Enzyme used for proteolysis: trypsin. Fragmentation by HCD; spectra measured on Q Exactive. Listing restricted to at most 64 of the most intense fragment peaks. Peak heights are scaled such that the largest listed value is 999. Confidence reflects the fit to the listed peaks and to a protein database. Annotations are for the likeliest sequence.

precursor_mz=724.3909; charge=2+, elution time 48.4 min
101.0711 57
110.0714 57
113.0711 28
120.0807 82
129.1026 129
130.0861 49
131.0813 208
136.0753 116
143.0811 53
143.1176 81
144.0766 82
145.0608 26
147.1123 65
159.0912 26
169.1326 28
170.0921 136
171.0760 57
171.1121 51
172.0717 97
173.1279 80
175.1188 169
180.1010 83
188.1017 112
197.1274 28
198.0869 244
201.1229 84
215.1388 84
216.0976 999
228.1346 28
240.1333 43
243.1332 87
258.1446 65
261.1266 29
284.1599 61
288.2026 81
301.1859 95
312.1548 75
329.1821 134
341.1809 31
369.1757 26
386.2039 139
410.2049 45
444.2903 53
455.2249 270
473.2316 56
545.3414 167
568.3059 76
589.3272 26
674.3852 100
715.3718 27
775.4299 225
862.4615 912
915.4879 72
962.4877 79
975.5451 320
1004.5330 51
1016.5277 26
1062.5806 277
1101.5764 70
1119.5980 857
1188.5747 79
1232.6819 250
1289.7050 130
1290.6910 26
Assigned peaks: a1 = 131.0813, int(GL-CO) = 143.1176, int(GS) = 145.0608, int(GL) = 171.1121, int(SI-CO) = 173.1279, y1 = 175.1188, a2 = 188.1017, b2-H2O = 198.0869, int(SI) = 201.1229, b2 = 216.0976, int(GLG) = 228.1346, int(LGS-H2O) = 240.1333, int(LGS) = 258.1446, y2 = 288.2026, a3 = 301.1859, b3 = 329.1821, b4 = 386.2039, y4 = 444.2903, b5-H2O = 455.2249, b5 = 473.2316, y5 = 545.3414, b6-H2O = 568.3059, y6 = 674.3852, y7 = 775.4299, y8 = 862.4615, y9 = 975.5451, y10 = 1062.5806, y11 = 1119.5980, y12 = 1232.6819, y13 = 1289.7050
Ranking:
* [Carbamidomethyl]-TGLGSISTETGVLR - 0.85
* other - 0.15
Mods: carbamidomethylation on the N-terminus
Matched intensity: 75%